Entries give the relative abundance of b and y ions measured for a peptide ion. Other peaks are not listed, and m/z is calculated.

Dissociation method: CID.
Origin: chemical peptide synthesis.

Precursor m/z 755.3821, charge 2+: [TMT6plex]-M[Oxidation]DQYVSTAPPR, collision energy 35
369.224	17	y3
492.233	17	b2
628.341	17	y6
1018.532	100	y9
1133.559	17	y10
1141.540	17	b8

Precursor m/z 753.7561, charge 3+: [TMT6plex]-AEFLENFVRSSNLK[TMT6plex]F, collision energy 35
301.207	7	b1
430.250	17	b2
523.344	17	y2
540.822	17	y7^2
577.318	20	b3
590.356	5	y8^2
636.428	14	y3
663.890	8	y9^2
668.367	24	b9^2
690.402	36	b4
711.883	17	b10^2
720.912	100	y10^2
785.433	10	y11^2
812.420	14	b12^2
819.445	42	b5
837.503	17	y5
841.975	8	y12^2
868.962	7	b13^2
915.509	24	y13^2
924.535	34	y6
933.488	27	b6
980.031	25	y14^2
1080.636	17	y7
1179.705	8	y8

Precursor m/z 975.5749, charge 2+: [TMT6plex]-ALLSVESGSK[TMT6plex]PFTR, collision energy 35
301.207	50	b1
414.291	68	b2
423.235	5	y3
511.303	4	y7^2
520.288	68	y4
527.375	66	b3
554.819	16	y8^2
614.407	70	b4
619.341	7	y9^2
668.875	2	y10^2
712.391	5	y11^2
713.476	32	b5
715.935	29	b10^2
764.461	7	b11^2
768.933	5	y12^2
825.475	20	y13^2
837.995	16	b12^2
842.518	82	b6
877.546	27	y5
888.519	23	b13^2
929.551	54	b7
964.578	11	y6
986.572	5	b8
1021.599	45	y7
1073.604	16	b9
1108.631	100	y8
1237.674	66	y9
1336.742	41	y10
1423.774	96	y11
1430.862	36	b10
1536.858	39	y12
1649.942	23	y13
1674.983	4	b12
1776.031	18	b13

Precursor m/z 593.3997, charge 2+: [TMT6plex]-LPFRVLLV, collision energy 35
231.170	5	y2
343.254	37	b1
344.254	5	y3
372.242	16	b4^2
421.776	5	b5^2
422.276	2	y7^2
478.318	26	b6^2
534.860	53	b7^2
587.375	2	b3
599.424	1	y5
746.492	2	y6
842.545	1	b5
843.545	100	y7
955.629	4	b6
1068.713	2	b7

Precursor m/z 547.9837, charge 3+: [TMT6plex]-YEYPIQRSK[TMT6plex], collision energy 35
310.208	3	y3^2
374.237	2	y4^2
376.276	12	y1
393.234	9	b1
463.308	38	y2
479.306	16	y6^2
522.276	52	b2
560.837	100	y7^2
590.322	17	b7^2
619.409	5	y3
625.359	26	y8^2
633.838	7	b8^2
685.339	62	b3
747.467	2	y4
782.392	2	b4
895.476	16	b5
957.604	4	y6
1023.535	3	b6
1120.668	1	y7

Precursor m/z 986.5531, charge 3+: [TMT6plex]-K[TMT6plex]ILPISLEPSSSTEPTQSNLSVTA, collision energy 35
350.760	1	b2^2
407.302	4	b3^2
512.370	7	b5^2
555.886	3	b6^2
612.428	5	b7^2
676.950	45	b8^2
691.362	1	y7
725.476	1	b9^2
768.992	7	b10^2
812.508	9	b11^2
813.596	4	b3
856.024	9	b12^2
906.548	12	b13^2
910.649	3	b4
971.069	100	b14^2
1017.521	51	y10
1019.595	5	b15^2
1070.119	5	b16^2
1134.149	24	b17^2
1146.564	5	y11
1177.665	8	b18^2
1234.686	7	b19^2
1247.611	1	y12
1291.228	22	b20^2
1334.643	12	y13
1352.892	3	b8
1384.278	21	b22^2
1605.760	7	y16

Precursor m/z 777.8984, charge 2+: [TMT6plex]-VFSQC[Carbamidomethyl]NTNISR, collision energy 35
262.151	3	y2
329.239	40	b1
375.235	3	y3
476.307	27	b2
489.278	6	y4
563.339	21	b3
590.326	13	y5
613.783	2	y10^2
691.398	25	b4
704.369	19	y6
851.428	19	b5
864.399	24	y7
965.471	19	b6
992.458	20	y8
1066.519	13	b7
1079.490	49	y9
1180.562	25	b8
1226.558	100	y10
1293.646	16	b9
1380.678	21	b10

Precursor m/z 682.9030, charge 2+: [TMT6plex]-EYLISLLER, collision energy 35
304.162	3	y2
359.213	53	b1
417.246	4	y3
422.269	2	y7^2
522.276	58	b2
530.330	11	y4
617.362	37	y5
635.360	88	b3
730.446	43	y6
748.444	69	b4
835.476	78	b5
843.530	42	y7
948.560	52	b6
1006.593	100	y8
1061.644	47	b7
1190.687	59	b8

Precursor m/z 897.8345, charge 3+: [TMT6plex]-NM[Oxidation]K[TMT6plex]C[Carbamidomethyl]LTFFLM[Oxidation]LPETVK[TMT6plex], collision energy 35
376.276	12	y1
401.747	6	y5^2
458.289	3	y6^2
475.344	6	y2
561.314	2	b5^2
576.392	8	y3
588.349	3	y8^2
611.838	6	b6^2
685.372	12	b7^2
705.434	5	y4
735.417	2	y10^2
758.906	12	b8^2
802.487	100	y5
815.448	31	b9^2
842.483	9	y12^2
848.506	8	b3
915.571	14	y6
945.508	91	b11^2
994.035	2	b12^2
1058.556	5	b13^2
1062.607	11	y7
1109.080	3	b14^2
1121.621	2	b5
1158.614	6	b15^2
1175.691	5	y8
1222.669	3	b6
1322.759	5	y9
1369.737	2	b7
1516.806	2	b8
1629.890	2	b9

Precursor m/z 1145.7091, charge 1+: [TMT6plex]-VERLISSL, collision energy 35
329.239	4	b1
458.281	27	b2
614.382	38	b3
688.435	100	y6
727.466	16	b4
817.478	11	y7
840.550	18	b5
927.582	34	b6
1014.615	94	b7